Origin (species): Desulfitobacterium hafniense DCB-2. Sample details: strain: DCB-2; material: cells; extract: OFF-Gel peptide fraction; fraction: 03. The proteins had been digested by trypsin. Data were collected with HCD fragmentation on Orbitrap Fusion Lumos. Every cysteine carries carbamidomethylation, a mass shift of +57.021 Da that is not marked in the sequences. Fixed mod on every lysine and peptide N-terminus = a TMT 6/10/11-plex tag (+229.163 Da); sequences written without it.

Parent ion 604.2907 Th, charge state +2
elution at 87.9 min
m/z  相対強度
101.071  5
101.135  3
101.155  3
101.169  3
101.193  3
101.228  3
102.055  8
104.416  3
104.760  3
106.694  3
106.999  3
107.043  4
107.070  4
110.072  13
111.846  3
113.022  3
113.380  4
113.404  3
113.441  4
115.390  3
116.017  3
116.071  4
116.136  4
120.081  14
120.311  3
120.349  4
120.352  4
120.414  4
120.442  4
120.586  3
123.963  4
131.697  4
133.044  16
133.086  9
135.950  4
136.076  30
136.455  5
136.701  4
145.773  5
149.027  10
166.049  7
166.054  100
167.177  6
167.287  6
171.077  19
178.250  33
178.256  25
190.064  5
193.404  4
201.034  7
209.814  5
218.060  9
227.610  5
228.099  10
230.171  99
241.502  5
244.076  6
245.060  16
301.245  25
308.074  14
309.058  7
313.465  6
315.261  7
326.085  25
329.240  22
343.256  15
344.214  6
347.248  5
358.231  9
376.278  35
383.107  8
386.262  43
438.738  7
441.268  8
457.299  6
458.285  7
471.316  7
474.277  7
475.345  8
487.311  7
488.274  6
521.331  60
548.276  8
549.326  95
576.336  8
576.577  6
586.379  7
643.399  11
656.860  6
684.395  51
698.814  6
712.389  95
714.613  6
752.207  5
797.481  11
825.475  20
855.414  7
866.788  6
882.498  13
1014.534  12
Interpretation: VGYYIGCM(+15.99) - almost certain, 99%
Modified residues: oxidation on M8; Formula: C51[13C]4H83N10[15N]O15S2; Monoisotopic mass: 1206.5616 Da; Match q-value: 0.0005; Taxon: Desulfitobacterium hafniense; Measured neutral mass: 1206.567 Da; Peptide ends: one end was not made by the enzyme; Order not shown by the fragments: none
Peak assignments: 166.054 = y1+ | 230.171 = whole tag | 712.389 = b4+ | 549.326 = b3+ | 521.331 = a3+ | 684.395 = a4+ | 386.262 = b2+ | 136.076 = immonium Y | 326.085 = y2+ | 301.245 = a1+ | 329.240 = b1+ | 825.475 = b5+ | 133.044 = immonium C(cam) | 308.074 = y2-H2O+ | 882.498 = b6+ | 797.481 = a5+ | 218.060 = internal GC | 383.107 = y3+ | 102.055 = y1-CH4SO+ | 190.064 = internal GC-CO